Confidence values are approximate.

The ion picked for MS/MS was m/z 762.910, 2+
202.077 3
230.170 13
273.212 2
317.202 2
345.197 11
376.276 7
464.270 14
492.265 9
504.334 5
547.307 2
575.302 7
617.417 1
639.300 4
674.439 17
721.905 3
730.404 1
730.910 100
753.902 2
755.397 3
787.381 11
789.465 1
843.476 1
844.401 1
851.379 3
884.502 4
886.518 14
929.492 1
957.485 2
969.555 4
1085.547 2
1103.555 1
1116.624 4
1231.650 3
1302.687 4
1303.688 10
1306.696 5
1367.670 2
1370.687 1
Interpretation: (+229.16)-DFM(+15.99)PDGLQK(+229.16) [99%]
Modified residues: a TMT 6/10/11-plex tag on the N-terminus, oxidation on M3 and a TMT 6/10/11-plex tag on K9; Theoretical neutral mass: 1523.8060 Da; Share of listed intensity explained: 83%; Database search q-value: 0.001; Observed mass: 1523.805 Da
Interpreted peaks:
  376.276 y1 +K(+229.16)
  504.334 y2 +Q
  617.417 y3 +L
  674.439 y4 +G
  789.465 y5 +D
  886.518 y6 +P
  345.197 b1 +(+229.16)-D
  492.265 b2 +F
  639.300 b3 +M(+15.99)
  851.379 b5 +PD
  969.555 y7-CH4SO
  1116.624 y8-CH4SO
  575.302 b3-CH4SO
  787.381 b5-CH4SO
  844.401 b6-CH4SO
  957.485 b7-CH4SO
  1085.547 b8-CH4SO
  317.202 a1
  464.270 a2
  730.910 parent-CH4SO^2
  753.902 parent-H2O^2
  230.170 whole tag

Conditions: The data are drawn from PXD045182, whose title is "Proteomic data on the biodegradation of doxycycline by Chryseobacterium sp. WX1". Species sampled: Chryseobacterium sp. P567. Recorded for this sample: strain: WX1; material: cells; time: 24 h; medium: doxycycline degradation medium. Digested with trypsin. Note that the data were acquired on Orbitrap Exploris 480 with HCD fragmentation.